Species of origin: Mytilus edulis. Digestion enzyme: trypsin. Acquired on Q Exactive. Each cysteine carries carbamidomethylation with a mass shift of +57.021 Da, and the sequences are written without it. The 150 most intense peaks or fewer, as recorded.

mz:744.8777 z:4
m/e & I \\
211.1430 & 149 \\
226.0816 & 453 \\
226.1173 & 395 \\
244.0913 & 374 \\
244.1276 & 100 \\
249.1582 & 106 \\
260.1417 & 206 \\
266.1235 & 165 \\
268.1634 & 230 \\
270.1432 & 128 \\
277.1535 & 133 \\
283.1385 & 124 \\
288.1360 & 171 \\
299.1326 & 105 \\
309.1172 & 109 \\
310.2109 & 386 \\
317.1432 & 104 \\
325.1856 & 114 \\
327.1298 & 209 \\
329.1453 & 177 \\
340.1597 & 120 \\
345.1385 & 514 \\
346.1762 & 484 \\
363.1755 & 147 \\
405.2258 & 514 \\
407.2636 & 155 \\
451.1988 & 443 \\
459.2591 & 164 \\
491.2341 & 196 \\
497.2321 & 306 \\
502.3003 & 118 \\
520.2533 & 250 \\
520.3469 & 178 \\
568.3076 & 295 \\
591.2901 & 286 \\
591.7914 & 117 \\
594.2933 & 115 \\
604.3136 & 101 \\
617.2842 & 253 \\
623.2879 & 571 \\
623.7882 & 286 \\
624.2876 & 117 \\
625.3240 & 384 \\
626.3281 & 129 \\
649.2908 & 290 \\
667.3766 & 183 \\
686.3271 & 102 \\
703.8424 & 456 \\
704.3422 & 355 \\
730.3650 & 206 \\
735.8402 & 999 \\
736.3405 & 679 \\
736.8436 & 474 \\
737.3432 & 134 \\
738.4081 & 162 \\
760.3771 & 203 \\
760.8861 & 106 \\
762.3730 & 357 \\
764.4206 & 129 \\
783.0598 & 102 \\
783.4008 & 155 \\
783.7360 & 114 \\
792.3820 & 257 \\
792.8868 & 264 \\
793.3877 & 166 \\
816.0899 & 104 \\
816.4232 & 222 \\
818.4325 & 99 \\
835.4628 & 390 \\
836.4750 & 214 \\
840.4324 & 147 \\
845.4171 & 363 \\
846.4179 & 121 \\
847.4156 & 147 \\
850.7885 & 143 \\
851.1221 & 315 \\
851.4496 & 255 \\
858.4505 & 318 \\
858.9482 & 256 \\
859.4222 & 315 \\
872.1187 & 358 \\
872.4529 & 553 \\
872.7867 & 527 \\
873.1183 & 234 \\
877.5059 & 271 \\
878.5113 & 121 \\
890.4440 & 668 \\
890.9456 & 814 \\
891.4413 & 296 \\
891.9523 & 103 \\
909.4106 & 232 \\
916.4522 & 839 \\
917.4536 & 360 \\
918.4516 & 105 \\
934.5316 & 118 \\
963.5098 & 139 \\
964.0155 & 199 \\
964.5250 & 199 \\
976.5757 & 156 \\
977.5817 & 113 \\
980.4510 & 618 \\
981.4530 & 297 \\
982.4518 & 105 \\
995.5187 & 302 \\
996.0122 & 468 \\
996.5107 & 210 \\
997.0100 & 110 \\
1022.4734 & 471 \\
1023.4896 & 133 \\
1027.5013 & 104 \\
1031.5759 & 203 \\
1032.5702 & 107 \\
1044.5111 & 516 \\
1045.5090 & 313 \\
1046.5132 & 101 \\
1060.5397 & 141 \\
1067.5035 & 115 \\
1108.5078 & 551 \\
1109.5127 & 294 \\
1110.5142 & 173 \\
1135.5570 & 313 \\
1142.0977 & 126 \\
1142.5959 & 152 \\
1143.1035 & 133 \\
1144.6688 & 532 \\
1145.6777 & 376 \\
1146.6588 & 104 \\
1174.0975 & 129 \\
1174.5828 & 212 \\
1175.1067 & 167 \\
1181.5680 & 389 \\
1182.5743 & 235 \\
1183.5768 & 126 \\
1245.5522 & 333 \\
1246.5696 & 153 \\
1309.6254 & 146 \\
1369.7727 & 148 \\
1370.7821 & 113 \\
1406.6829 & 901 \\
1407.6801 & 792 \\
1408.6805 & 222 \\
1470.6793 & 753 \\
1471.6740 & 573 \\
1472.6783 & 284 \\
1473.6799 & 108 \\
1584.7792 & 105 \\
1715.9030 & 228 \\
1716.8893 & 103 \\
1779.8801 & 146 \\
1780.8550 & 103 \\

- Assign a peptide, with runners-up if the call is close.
  - SSSTPAVGGDKPLPVLPQHQAM[+15.9949]IEDMVR, 99%

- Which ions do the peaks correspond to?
  244.0913 = b3-H2O; 268.1634 = internal PAV; 270.1432 = internal TPA; 310.2109 = internal LPV; 325.1856 = internal PAVG; 329.1453 = internal VGGD; 345.1385 = b4-H2O; 363.1755 = internal PQH; 405.2258 = y3; 407.2636 = internal PLPV; 491.2341 = internal PQHQ; 497.2321 = internal PAVGGD; 520.2533 = y4; 520.3469 = internal PLPVL; 591.2901 = y10-CH4SO 2+; 591.7914 = y10-CH4SO 2+ iso1; 623.2879 = y10 2+; 623.7882 = y10 2+ iso1; 624.2876 = y10 2+ iso2; 649.2908 = y5; 703.8424 = y12-CH4SO 2+; 704.3422 = y12-CH4SO 2+ iso1; 735.8402 = y12 2+; 736.3405 = y12 2+ iso1; 736.8436 = y12 2+ iso2; 737.3432 = y12 2+ iso3; 762.3730 = y6; 783.0598 = y21 3+; 783.4008 = y21 3+ iso1; 783.7360 = y21 3+ iso2; 792.3820 = y13 2+; 792.8868 = y13 2+ iso1; 793.3877 = y13 2+ iso2; 816.0899 = y22 3+; 816.4232 = y22 3+ iso1; 845.4171 = y7-CH4SO; 846.4179 = y7-CH4SO iso1; 858.4505 = y15-CH4SO 2+; 858.9482 = y15-CH4SO 2+ iso1; 872.1187 = y24 3+; 872.4529 = y24 3+ iso1; 872.7867 = y24 3+ iso2; 873.1183 = y24 3+ iso3; 890.4440 = y15 2+; 890.9456 = y15 2+ iso1; 891.4413 = y15 2+ iso2; 909.4106 = y7; 916.4522 = y8-CH4SO; 917.4536 = y8-CH4SO iso1; 918.4516 = y8-CH4SO iso2; 963.5098 = y17-CH4SO 2+; 964.0155 = y17-CH4SO 2+ iso1; 964.5250 = y17-CH4SO 2+ iso2; 980.4510 = y8; 981.4530 = y8 iso1; 982.4518 = y8 iso2; 995.5187 = y17 2+; 996.0122 = y17 2+ iso1; 996.5107 = y17 2+ iso2; 997.0100 = y17 2+ iso3; 1044.5111 = y9-CH4SO; 1045.5090 = y9-CH4SO iso1; 1046.5132 = y9-CH4SO iso2; 1067.5035 = b12-NH3; 1108.5078 = y9; 1109.5127 = y9 iso1; 1110.5142 = y9 iso2; 1142.0977 = y21-CH4SO 2+; 1142.5959 = y21-CH4SO 2+ iso1; 1143.1035 = y21-CH4SO 2+ iso2; 1174.0975 = y21 2+; 1181.5680 = y10-CH4SO; 1182.5743 = y10-CH4SO iso1; 1183.5768 = y10-CH4SO iso2; 1245.5522 = y10; 1309.6254 = y11-CH4SO; 1406.6829 = y12-CH4SO; 1407.6801 = y12-CH4SO iso1; 1408.6805 = y12-CH4SO iso2; 1470.6793 = y12; 1471.6740 = y12 iso1; 1472.6783 = y12 iso2; 1473.6799 = y12 iso3; 1779.8801 = y15

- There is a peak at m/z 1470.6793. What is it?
  The identity of the m/z 1470.6793 peak is y12: the last 12 residues (PQHQAMIEDMVR), charge 1+.

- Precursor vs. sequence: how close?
  We calculate m/z 744.8784, so the error is -0.9 ppm.

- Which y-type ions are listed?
  y3, y4, y5, y6, y7, y8, y9, y10, y12, y13, y15, y17, y21, y22 and y24.

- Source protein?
  ATP synthase subunit b (MEDL_26226, A0A8S3S1F7), residues 30 to 57.